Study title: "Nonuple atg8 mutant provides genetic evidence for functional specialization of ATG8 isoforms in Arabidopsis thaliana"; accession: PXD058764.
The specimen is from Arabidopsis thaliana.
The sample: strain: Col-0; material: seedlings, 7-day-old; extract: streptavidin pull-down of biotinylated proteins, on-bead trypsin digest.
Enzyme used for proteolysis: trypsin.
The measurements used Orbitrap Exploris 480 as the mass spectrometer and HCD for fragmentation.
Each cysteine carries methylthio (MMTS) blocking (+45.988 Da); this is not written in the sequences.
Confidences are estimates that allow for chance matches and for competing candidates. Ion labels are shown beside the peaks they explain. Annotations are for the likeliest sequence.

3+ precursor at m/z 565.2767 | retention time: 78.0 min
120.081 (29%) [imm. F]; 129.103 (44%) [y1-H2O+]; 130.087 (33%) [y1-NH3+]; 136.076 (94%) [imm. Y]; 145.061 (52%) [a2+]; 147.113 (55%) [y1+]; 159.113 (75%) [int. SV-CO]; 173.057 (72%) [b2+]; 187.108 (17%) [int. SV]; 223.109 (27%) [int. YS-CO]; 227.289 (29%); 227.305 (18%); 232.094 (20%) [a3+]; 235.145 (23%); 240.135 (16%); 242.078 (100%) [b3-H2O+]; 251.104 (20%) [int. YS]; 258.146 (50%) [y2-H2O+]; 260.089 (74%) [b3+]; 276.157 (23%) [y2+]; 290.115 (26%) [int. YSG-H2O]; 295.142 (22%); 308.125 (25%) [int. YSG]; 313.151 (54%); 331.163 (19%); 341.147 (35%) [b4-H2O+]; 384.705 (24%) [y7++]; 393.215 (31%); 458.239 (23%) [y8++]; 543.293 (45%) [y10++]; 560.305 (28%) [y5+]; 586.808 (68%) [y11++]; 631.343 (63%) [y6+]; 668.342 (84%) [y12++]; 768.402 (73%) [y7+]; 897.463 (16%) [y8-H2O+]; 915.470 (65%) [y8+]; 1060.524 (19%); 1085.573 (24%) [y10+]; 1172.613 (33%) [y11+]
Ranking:
- N[Deamidated]GSVYSGIFHAANVEK (0.98)
Mods: deamidation on N1 | Precursor mass error: -1.5 ppm | Explained intensity: 86% | Bonds covered: 11 of 15 | Precursor neutral mass: 1692.808 Da | Residues whose order the peaks leave open: N1-G2, G7-I8, A12-V14